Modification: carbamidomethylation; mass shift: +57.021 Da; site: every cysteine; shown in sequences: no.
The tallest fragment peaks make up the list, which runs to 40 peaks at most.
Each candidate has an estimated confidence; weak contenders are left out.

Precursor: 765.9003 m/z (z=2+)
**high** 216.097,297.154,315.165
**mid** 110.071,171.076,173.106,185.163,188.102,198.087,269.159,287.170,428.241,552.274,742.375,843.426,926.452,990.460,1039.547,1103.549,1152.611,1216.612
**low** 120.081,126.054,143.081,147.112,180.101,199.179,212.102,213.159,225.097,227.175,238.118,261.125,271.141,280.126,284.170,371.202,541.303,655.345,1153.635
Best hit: NTVIIM[Oxidation]TSNLGSHK (99%)
Modified residues: oxidation on M6
Formula: C64H111N19O22S
Theoretical neutral mass: 1529.7872 Da
Cleavages seen: 11 of 13
Order taken from the database: N1-T2, L10-G11
Assigned peaks:
mz,ion
110.071,H immonium
147.112,y1+
185.163,internal VI-CO
188.102,a2+
198.087,b2-H2O+
199.179,internal II-CO
213.159,internal VI
216.097,b2+
225.097,internal SH
227.175,internal II
261.125,internal IM[Oxidation]
284.170,y2+
287.170,a3+
297.154,b3-H2O+
315.165,b3+
371.202,y3+
428.241,b4+
541.303,y5+
552.274,y10++
655.345,y6+
742.375,y7+
843.426,y8+
990.460,y9+
1039.547,y10-CH4SO+
1103.549,y10+
1216.612,y11+

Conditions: The digestion used trypsin. Instrument: Q Exactive. The software merged each recognised isotope cluster into one peak at charge 1.